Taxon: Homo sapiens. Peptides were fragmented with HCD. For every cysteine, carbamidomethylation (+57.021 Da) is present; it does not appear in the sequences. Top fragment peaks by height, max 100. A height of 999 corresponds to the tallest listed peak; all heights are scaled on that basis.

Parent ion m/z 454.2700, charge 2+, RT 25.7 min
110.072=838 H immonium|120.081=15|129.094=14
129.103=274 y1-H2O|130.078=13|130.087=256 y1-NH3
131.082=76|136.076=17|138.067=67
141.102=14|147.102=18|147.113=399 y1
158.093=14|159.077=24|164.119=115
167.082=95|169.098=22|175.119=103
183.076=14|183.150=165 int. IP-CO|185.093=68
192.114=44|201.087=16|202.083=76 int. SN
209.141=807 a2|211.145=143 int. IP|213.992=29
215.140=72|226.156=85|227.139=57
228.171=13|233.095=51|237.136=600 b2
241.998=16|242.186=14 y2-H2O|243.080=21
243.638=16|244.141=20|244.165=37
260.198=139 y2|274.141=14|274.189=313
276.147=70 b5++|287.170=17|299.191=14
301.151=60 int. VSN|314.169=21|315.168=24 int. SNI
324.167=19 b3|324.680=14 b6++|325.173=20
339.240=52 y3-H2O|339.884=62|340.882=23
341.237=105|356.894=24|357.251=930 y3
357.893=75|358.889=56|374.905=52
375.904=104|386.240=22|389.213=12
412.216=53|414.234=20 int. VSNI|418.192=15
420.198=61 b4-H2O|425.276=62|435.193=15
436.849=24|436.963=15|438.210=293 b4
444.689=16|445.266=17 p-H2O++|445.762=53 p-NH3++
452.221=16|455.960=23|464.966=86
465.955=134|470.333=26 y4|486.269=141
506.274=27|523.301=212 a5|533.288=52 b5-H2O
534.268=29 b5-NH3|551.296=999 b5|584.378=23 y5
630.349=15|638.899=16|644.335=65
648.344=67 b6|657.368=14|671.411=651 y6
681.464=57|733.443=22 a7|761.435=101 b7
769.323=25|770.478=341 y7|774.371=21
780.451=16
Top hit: HVSNIPLK
P(correct): 90%
Lower-ranked matches: n/a
Modifications: none; Monoisotopic mass: 906.5287 Da; Precursor mass error: -3.6 ppm; Explained intensity: 73%; Cleavages seen: 7 of 7; Protein: LLGL scribble cell polarity complex component 2 (LLGL2, Q6P1M3); Residues: 392-399; Organism: Homo sapiens; Observed mass: 906.525 Da